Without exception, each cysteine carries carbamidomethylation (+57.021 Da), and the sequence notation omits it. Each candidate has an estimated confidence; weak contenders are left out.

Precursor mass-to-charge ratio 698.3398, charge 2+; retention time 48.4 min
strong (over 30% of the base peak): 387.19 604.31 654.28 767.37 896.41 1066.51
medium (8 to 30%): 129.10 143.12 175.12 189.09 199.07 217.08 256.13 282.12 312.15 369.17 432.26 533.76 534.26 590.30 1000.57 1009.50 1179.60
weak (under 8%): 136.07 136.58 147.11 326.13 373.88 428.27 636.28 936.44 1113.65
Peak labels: 175.12 y(1) +R, 432.26 y(3) +KE, 604.31 y(5) +GD, 767.37 y(6) +Y, 896.41 y(7) +E, 1009.50 y(8) +I, 1066.51 y(9) +G, 533.76 y(9)(2+), 1179.60 y(10) +L, 590.30 y(10)(2+), 217.08 b(2) +DT, 387.19 b(4) +LG, 199.07 b(2)-H2O, 312.15 b(3)-H2O, 369.17 b(4)-H2O, 189.09 a(2), 136.07 immonium Y
Match: DTLGIEYGDKER - 0.99
Modifications: none | Theoretical neutral mass: 1394.6678 Da | Precursor mass error: -2.0 ppm | Organism: Homo sapiens | Observed mass: 1394.665 Da | Peptide ends: one end was not made by the enzyme | Residues whose order the peaks leave open: D1-T2, G8-D9, K10-E11

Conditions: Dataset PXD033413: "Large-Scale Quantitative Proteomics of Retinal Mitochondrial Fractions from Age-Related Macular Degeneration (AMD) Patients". The sample comes from Homo sapiens. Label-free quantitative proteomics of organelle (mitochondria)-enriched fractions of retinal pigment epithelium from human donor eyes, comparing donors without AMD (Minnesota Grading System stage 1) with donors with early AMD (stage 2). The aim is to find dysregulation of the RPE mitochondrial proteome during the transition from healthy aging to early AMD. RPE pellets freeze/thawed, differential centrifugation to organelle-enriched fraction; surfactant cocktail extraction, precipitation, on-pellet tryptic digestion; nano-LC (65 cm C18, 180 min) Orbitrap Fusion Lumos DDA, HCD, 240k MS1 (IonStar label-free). Sample conditions: material: retinal pigment epithelium, organelle-enriched fraction; clinical group: no AMD (Minnesota Grading System stage 1). Proteins were cut into peptides with trypsin. Analysis was carried out on Orbitrap Fusion Lumos.